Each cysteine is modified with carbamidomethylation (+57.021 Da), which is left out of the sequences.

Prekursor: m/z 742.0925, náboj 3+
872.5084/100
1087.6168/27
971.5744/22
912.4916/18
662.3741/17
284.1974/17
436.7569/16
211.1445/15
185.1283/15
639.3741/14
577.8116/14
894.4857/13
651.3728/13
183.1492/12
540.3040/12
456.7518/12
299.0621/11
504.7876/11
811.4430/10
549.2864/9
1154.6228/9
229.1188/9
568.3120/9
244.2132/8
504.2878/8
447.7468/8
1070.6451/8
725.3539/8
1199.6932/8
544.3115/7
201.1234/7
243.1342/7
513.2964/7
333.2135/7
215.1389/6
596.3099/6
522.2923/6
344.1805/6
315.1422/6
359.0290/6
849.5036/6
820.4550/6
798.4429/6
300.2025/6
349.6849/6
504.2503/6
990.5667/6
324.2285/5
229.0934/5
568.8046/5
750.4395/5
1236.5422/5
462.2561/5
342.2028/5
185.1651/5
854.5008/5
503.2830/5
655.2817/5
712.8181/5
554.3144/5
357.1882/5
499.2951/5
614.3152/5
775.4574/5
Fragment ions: 183.1492 int PL-CO, 201.1234 int LS, 211.1445 int PL, 215.1389 int LT, 229.0934 b2, 229.1188 int EV, 243.1342 int LE, 324.2285 int PLL, 333.2135 y3, 342.2028 int LEV, 344.1805 int TLE, 349.6849 b6 2+, 357.1882 b3, 436.7569 y8 2+, 447.7468 b8-H2O 2+, 456.7518 b8 2+, 462.2561 y4, 504.2503 b4, 504.2878 b9-H2O 2+, 504.7876 b9-NH3 2+, 513.2964 b9 2+, 540.3040 int PLLSE, 549.2864 y5, 554.3144 int PLTLE, 568.8046 b10-H2O 2+, 577.8116 b10 2+, 639.3741 int PLLSEV, 651.3728 int PPLTLE, 662.3741 y6, 775.4574 y7, 811.4430 b7, 854.5008 y8-H2O, 872.5084 y8, 894.4857 b8-H2O, 912.4916 b8, 971.5744 y9, 1070.6451 y10, 1154.6228 b10, 1199.6932 y11
Leading candidate: NNKFPPLTLEVVPLLSEVSK [confident]
Calculated mass: 2223.2515 Da | Precursor mass error: +1.9 ppm | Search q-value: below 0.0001 | Taxon: Entamoeba histolytica | Neutral mass: 2223.256 Da | Residues whose order the peaks leave open: V18-K20

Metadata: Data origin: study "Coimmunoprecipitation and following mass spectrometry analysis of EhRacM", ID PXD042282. Biological source: Entamoeba histolytica HM-1:IMSS. Recorded for this sample: strain: HM-1:IMSS; material: trophozoites; genotype: HA-EhRacM overexpression; treatment: DSP crosslinking; medium: BIS medium; extract: anti-HA co-immunoprecipitation eluate. Digestion was done with trypsin. For these measurements the instrument was Orbitrap Fusion Lumos.